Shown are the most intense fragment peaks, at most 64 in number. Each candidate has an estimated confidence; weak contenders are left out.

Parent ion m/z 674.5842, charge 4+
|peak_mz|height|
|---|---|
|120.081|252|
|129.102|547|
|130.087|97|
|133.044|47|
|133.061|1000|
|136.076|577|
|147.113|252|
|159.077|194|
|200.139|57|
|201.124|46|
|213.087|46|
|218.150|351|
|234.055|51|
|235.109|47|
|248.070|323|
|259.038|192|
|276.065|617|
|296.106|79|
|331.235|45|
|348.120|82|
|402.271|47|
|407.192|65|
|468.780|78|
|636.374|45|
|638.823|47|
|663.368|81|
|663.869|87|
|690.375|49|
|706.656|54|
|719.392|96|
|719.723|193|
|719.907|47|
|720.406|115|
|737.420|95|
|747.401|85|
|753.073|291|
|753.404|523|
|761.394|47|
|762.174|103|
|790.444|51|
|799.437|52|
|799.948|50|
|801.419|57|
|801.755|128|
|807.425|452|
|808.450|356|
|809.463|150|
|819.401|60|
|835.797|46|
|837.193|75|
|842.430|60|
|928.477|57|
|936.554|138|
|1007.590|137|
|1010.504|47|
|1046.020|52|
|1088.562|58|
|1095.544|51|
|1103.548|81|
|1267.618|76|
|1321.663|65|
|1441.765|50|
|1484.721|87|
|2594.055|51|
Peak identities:
276.07 → b2
136.08 → immonium Y
129.10 → y1-H2O
753.40 → y23^3+ 13C
807.43 → y24^3+
808.45 → y8
218.15 → y2
248.07 → a2
753.07 → y23^3+
120.08 → immonium F
147.11 → y1
159.08 → internal-SA
719.72 → y22^3+ 13C
936.55 → y9
1007.59 → y10
130.09 → y1-NH3
719.39 → y22^3+
737.42 → y7
663.87 → y13^2+ 13C
663.37 → y13^2+
468.78 → y9^2+
407.19 → internal-ATYA
200.14 → y2-H2O
790.44 → y8-H2O
690.38 → y21^3+
719.91 → y14^2+
235.11 → internal-YA
402.27 → y4
133.04 → immonium C(cam)
201.12 → y2-NH3
636.37 → y6
331.24 → y3
Best hit: DC(+57.02)YTSARGSTGTLGNFAKATYAAIAK 99%
Molecular formula: C116H183N33O39S | Calculated mass: 2694.3072 Da | Backbone bonds with an ion: 15 of 25 | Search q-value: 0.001 | Species: Trichoplusia ni | Neutral mass: 2694.308 Da | Residues whose order the peaks leave open: D1-C2, A6-T12, G14-F16, Y21-A22

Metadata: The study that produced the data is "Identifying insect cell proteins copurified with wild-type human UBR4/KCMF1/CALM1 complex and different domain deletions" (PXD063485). Taxon: Trichoplusia ni. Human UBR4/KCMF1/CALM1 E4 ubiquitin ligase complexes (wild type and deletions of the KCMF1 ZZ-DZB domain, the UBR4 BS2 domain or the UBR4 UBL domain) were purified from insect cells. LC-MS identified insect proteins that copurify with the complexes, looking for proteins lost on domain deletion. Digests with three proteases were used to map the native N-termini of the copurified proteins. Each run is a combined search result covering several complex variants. Sample details: strain: High Five cells; material: purified recombinant human UBR4/KCMF1/CALM1 complex with copurified insect proteins; extract: HisTrap affinity and size-exclusion purification. Proteolysis: Asp-N. Spectra were recorded on Orbitrap Exploris 480 using HCD fragmentation.